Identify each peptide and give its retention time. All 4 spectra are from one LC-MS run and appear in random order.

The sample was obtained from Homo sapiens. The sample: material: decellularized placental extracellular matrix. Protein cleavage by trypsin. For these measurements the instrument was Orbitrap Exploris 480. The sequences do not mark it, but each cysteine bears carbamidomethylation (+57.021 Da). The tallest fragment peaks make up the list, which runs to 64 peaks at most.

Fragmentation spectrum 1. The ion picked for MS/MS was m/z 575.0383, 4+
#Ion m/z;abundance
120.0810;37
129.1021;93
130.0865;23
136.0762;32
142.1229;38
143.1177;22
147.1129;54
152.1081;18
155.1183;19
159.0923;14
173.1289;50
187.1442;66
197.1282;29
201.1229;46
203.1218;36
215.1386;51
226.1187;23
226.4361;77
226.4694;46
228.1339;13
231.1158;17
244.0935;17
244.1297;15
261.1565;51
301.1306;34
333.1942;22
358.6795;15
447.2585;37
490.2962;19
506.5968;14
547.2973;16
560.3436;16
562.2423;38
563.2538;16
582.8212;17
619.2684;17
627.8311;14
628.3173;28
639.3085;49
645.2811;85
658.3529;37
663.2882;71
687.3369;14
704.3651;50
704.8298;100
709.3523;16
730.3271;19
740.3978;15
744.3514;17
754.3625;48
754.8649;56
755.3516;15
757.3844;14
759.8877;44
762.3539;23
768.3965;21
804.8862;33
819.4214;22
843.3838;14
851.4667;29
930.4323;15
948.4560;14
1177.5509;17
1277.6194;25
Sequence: HYGGFTVQNEANKYQISVNK
Chance of being right: 0.99
Labelled peaks: imm(F) 120.08, y1-H2O+ 129.10, y1-NH3+ 130.09, imm(Y) 136.08, y1+ 147.11, y2-NH3+ 244.13, y2+ 261.16, b2+ 301.13, y4+ 447.26, y9++ 547.30, y5+ 560.34, b5+ 562.24, y10++ 582.82, y16+++ 628.32, b6-H2O+ 645.28, b6+ 663.29, y12++ 704.37, b7-H2O+ 744.35, y13-NH3++ 759.89, b7+ 762.35, y13++ 768.40, y7+ 851.47
Elution time: 96.8 minutes

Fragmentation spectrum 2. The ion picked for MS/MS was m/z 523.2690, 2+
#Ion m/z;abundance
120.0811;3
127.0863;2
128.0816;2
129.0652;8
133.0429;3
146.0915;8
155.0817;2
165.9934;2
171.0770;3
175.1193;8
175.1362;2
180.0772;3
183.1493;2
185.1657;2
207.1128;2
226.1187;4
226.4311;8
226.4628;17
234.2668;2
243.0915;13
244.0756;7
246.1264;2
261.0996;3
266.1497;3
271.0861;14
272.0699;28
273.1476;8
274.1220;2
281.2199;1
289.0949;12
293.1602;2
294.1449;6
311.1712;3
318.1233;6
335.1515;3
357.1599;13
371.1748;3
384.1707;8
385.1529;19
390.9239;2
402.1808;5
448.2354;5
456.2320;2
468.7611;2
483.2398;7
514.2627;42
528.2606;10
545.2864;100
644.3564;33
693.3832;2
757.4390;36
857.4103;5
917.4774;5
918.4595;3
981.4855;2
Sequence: QCIVPICR
Chance of being right: 0.99
Labelled peaks: imm(C(cam)) 133.04, y1+ 175.12, internal-CI-CO 246.13, a2+ 261.10, b2-H2O+ 271.09, b2-NH3+ 272.07, y4++ 273.15, internal-CI 274.12, b2+ 289.09, y2-NH3+ 318.12, y2+ 335.15, internal-PIC 371.17, b3-H2O+ 384.17, b3-NH3+ 385.15, b3+ 402.18, y3+ 448.24, b4-H2O+ 483.24, precursor-H2O++ 514.26, y4-NH3+ 528.26, y4+ 545.29, y5+ 644.36, b6-H2O+ 693.38, y6+ 757.44, y7+ 917.48
Elution time: 15.5 minutes

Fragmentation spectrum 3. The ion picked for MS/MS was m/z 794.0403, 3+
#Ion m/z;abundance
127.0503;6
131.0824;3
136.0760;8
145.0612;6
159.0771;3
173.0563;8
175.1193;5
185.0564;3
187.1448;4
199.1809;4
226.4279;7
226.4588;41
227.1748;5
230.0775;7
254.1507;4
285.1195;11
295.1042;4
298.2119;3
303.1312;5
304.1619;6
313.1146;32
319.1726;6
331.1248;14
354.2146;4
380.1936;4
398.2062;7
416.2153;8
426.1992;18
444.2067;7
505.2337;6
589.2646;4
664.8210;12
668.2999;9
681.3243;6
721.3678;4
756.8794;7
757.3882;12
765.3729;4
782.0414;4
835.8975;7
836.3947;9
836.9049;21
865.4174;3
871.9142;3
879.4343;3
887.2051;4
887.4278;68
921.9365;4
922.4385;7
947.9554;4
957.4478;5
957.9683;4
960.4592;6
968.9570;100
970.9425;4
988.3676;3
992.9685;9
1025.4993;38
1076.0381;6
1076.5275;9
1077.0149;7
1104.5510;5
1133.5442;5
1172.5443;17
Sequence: N[Deamidated]GGTLYTCALRPMYIYGEGSR
Chance of being right: 0.95
Labelled peaks: internal-GT-CO 131.08, imm(Y) 136.08, a2+ 145.06, internal-GT 159.08, b2+ 173.06, y1+ 175.12, b3+ 230.08, a4+ 303.13, b4-H2O+ 313.11, y3+ 319.17, b4+ 331.12, a5+ 416.22, b5-H2O+ 426.20, b5+ 444.21, y5+ 505.23, b6-H2O+ 589.26, y11++ 664.82, y6+ 668.30, y12++ 721.37, y13++ 756.88, y14++ 836.90, y15++ 887.43, y16++ 968.96, y17++ 1025.50, y10+ 1172.54
Elution time: 94.9 minutes

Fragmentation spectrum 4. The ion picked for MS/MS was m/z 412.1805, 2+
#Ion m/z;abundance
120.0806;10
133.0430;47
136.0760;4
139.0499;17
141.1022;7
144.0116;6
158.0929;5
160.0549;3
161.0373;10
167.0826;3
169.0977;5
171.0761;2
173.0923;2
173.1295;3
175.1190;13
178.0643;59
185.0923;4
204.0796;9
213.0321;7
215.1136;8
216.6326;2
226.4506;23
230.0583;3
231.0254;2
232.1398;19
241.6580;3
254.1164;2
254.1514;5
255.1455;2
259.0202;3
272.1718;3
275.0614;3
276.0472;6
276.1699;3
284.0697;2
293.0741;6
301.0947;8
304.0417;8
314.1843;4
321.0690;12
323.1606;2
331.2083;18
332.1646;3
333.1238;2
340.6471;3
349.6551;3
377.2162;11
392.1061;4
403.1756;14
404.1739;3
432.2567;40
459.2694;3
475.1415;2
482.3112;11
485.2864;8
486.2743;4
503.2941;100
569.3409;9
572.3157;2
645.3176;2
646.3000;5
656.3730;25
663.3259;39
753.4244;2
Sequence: CCATVGR
Chance of being right: 0.99
Labelled peaks: a1+ 133.04, y1-NH3+ 158.09, internal-AT 173.09, y1+ 175.12, y2-NH3+ 215.11, y4++ 216.63, y2+ 232.14, a2+ 293.07, y3-NH3+ 314.18, b2+ 321.07, y6-H2O++ 323.16, y3+ 331.21, y6++ 332.16, internal-CAT 333.12, b3+ 392.11, precursor-H2O++ 403.18, y4+ 432.26, b4-H2O+ 475.14, y5-H2O+ 485.29, y5+ 503.29, y6-H2O+ 645.32, y6-NH3+ 646.30, y6+ 663.33
Elution time: 7.9 minutes